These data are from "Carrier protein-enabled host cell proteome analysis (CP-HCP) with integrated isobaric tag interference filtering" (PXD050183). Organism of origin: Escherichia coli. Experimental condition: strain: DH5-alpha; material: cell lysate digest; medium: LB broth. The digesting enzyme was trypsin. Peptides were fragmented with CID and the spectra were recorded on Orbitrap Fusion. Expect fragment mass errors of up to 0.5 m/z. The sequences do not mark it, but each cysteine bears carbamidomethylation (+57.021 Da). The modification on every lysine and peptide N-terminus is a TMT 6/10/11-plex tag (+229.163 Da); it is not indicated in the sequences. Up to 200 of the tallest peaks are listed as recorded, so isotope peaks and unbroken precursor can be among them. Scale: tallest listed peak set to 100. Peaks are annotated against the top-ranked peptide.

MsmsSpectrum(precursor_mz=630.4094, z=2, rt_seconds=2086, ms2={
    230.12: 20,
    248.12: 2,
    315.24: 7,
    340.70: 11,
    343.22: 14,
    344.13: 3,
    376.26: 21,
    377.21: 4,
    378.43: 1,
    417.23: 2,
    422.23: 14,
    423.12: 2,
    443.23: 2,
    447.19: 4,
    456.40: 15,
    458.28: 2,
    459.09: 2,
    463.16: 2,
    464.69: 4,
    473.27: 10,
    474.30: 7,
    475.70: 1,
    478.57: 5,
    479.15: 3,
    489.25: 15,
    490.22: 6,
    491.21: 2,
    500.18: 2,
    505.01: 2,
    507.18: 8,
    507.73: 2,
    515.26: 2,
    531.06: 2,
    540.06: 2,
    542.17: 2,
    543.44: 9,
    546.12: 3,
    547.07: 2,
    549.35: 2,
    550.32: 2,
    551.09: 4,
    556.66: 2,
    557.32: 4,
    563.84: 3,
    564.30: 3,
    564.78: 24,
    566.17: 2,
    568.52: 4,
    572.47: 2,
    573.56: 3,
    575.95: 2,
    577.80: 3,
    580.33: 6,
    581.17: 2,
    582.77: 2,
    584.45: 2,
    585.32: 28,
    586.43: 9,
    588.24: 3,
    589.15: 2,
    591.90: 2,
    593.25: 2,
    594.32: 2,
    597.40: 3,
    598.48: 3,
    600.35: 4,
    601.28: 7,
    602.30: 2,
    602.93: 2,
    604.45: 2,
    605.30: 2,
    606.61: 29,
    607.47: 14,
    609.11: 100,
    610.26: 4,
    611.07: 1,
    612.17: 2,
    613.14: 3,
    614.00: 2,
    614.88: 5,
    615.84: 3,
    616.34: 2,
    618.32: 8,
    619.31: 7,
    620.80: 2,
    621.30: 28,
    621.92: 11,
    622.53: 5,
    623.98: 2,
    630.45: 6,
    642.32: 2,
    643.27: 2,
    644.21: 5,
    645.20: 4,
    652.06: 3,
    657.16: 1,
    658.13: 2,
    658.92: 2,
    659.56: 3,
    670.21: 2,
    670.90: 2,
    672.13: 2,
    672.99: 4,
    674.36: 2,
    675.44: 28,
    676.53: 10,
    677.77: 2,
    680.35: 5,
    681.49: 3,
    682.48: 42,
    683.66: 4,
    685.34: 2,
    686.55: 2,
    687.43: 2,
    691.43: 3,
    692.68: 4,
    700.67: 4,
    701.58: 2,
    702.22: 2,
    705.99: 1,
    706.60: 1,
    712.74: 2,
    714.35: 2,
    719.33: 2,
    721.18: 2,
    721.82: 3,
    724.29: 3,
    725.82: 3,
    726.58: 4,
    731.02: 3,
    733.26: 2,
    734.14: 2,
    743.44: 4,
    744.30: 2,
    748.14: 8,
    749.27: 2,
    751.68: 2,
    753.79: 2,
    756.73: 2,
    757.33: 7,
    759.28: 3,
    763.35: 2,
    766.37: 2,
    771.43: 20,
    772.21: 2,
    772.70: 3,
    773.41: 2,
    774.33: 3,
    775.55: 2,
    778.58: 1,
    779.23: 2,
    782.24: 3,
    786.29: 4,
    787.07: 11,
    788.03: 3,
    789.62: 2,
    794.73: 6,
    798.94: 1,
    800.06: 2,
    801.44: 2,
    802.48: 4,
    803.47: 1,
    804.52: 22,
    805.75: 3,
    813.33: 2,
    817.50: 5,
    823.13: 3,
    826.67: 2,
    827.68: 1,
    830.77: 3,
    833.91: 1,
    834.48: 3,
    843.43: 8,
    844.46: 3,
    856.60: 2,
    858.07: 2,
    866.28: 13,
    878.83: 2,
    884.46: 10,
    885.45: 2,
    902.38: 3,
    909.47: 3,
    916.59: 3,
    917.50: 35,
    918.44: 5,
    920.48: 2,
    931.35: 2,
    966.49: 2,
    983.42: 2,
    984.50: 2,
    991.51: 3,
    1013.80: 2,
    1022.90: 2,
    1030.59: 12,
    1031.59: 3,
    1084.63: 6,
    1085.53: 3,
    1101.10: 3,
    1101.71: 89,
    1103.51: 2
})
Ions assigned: a1+ = 315.24 | b1+ = 343.22 | y1+ = 376.26 | y1+ iso1 = 377.21 | b2+ = 456.40 | y2+ = 489.25 | y2+ iso1 = 490.22 | a3+ = 557.32 | b3+ = 585.32 | b3+ iso1 = 586.43 | y3-H2O+ = 600.35 | y3+ = 618.32 | precursor-H2O++ = 621.30 | b4+ = 642.32 | y4+ = 675.44 | y4+ iso1 = 676.53 | b5+ = 771.43 | y5+ = 804.52 | b6+ = 884.46 | b6+ iso1 = 885.45 | y6+ = 917.50 | y6+ iso1 = 918.44
Peptide: LLEGELK
Confidence: 99%
Close rivals: none found
Formula: C52[13C]8H104N10[15N]2O16
Theoretical neutral mass: 1258.7902 Da
Explained intensity: 26%
Backbone bonds with an ion: 6 of 6
From protein: Aldehyde dehydrogenase B (aldB, P37685)
Order taken from the database: none